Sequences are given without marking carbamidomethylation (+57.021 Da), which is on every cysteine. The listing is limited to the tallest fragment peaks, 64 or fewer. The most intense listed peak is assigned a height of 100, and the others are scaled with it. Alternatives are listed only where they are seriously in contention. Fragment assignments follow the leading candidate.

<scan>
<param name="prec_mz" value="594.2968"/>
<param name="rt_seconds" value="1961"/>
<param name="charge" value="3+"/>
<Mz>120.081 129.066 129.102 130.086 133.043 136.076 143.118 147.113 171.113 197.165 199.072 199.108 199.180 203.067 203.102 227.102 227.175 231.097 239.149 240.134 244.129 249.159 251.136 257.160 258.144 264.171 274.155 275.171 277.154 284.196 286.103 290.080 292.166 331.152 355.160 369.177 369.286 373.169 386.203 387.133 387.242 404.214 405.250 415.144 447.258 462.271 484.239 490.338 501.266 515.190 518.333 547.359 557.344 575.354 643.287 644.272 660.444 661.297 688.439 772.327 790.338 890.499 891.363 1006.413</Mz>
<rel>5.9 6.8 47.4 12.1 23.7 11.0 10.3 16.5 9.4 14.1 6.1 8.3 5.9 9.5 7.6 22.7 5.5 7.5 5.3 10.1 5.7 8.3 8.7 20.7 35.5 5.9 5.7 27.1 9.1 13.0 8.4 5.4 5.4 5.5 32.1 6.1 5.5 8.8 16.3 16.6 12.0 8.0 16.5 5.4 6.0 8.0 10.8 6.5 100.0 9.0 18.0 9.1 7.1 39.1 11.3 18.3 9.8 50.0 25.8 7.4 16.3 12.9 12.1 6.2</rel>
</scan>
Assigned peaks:
* 501.27 = y(4)
* 661.30 = y(5)
* 129.10 = y(1)-H2O
* 575.35 = b(5)
* 258.14 = y(2)-NH3
* 355.16 = PEQ internal
* 275.17 = y(2)
* 688.44 = b(6)
* 133.04 = immonium C(cam)
* 227.10 = PE internal
* 257.16 = y(2)-H2O
* 644.27 = y(5)-NH3
* 518.33 = b(4)
* 387.13 = ECP internal
* 405.25 = b(3)
* 147.11 = y(1)
* 790.34 = y(6)
* 386.20 = y(3)-H2O
* 284.20 = LLG internal
* 890.50 = b(8)
* 130.09 = y(1)-NH3
* 387.24 = b(3)-H2O
* 643.29 = y(5)-H2O
* 136.08 = immonium Y
* 484.24 = y(4)-NH3
* 143.12 = LG-CO internal
* 660.44 = a(6)
* 203.07 = SD internal
* 171.11 = LG internal
* 277.15 = YL internal
* 547.36 = a(5)
* 515.19 = CPEQ internal
* 373.17 = GLSD internal
* 251.14 = y(4)++
* 199.11 = PE-CO internal
* 249.16 = YL-CO internal
* 404.21 = y(3)
* 203.10 = TE-CO internal
* 231.10 = TE internal
* 772.33 = y(6)-H2O
* 557.34 = b(5)-H2O
* 490.34 = a(4)
* 1006.41 = y(8)
* 447.26 = YLLG internal
* 199.18 = LL-CO internal
* 264.17 = a(2)
* 274.16 = b(2)-H2O
* 227.18 = LL internal
* 331.15 = y(5)++
* 290.08 = EC internal
* 292.17 = b(2)
Possible identities:
  KYLLGLSDTECPEQK 99%
Modified residues: only the fixed ones; Error: -1.5 ppm; Share of listed intensity explained: 89%

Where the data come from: Experimental condition: run type: standard. MS2 fragmentation method: HCD. The peptides are synthetic standards.